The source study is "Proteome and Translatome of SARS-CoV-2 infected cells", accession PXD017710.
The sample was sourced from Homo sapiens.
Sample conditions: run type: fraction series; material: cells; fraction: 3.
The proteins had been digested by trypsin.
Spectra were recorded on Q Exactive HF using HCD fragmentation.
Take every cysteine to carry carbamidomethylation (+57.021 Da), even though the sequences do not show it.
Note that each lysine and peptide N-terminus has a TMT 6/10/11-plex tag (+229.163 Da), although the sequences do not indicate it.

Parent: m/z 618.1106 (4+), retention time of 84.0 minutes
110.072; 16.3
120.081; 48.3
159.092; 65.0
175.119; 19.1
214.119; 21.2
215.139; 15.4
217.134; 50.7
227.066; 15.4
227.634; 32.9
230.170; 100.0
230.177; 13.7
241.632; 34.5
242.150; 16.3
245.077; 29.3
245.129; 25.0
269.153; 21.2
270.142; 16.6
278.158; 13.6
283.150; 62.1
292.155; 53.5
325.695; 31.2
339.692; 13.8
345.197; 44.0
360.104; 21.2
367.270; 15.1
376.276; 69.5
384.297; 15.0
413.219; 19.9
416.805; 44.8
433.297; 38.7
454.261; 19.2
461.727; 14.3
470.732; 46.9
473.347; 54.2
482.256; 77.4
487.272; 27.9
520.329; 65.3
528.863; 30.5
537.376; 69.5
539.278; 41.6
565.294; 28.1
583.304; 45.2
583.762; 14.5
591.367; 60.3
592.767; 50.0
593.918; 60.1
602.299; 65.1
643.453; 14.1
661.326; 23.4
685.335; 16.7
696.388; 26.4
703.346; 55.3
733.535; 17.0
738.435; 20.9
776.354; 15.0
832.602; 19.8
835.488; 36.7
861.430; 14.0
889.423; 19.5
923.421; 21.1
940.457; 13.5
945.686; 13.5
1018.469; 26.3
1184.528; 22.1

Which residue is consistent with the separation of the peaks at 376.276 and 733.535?
Subtraction gives 357.259, which matches the residue mass of lysine (K) with a TMT 6/10/11-plex tag (357.258).

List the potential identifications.
DHTLEDEDVIQIVKK (prob. 99%)

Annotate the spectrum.
376.276 (y1), 733.535 (y2), 367.270 (y2++), 832.602 (y3), 416.805 (y3++), 945.686 (y4), 473.347 (y4++), 537.376 (y5++), 593.918 (y6++), 643.453 (y7++), 345.197 (b1), 482.256 (b2), 241.632 (b2++), 583.304 (b3), 292.155 (b3++), 696.388 (b4), 413.219 (b5++), 940.457 (b6), 470.732 (b6++), 1184.528 (b8), 592.767 (b8++), 528.863 (y5-NH3++), 565.294 (b3-H2O), 283.150 (b3-H2O++), 339.692 (b4-H2O++), 461.727 (b6-H2O++), 583.762 (b8-H2O++), 454.261 (a2), 215.139 (TL internal), 227.066 (ED-H2O internal), 242.150 (IQ internal), 245.077 (ED internal), 360.104 (DED internal), 110.072 (immonium H), 230.170 (tag ion)
Probably mixed in: AADDTWEPFASGK (3+, m/z 618.32): 433.297 (y2), 487.272 (b3), 520.329 (y3), 591.367 (y4), 602.299 (b4), 703.346 (b5), 738.435 (y5), 835.488 (y6), 889.423 (b6), 1018.469 (b7)